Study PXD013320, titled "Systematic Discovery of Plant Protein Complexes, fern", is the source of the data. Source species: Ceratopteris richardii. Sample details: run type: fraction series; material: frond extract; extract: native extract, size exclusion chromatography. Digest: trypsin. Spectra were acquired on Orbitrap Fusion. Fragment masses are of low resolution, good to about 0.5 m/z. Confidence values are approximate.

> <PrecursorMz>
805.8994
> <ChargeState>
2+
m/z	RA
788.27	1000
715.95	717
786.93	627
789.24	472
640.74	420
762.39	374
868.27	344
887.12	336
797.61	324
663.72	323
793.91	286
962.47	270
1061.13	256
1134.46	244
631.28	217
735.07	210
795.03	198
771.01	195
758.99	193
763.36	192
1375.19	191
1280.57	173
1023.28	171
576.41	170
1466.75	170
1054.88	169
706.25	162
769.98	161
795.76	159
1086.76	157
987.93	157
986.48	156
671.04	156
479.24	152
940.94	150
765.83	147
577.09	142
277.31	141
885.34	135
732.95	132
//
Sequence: EAFEATSIVSSDNLK (confidence 90%)
Intensity explained: 16% | Backbone bonds with an ion: 5 of 14 | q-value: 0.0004 | Protein: MBD domain-containing protein (KP509_14G023800, A0A8T2T6B2) | Organism: Ceratopteris richardii | Order not fixed by the main ion series: E1-A2, F3-E4, A5-T6, S7-I8, V9-S10, S11-K15
Assigned peaks: 576.41 y5, 631.28 b6-H2O, 706.25 y13 2+, 762.39 y7, 763.36 y7 iso1, 962.47 y9, 1134.46 y11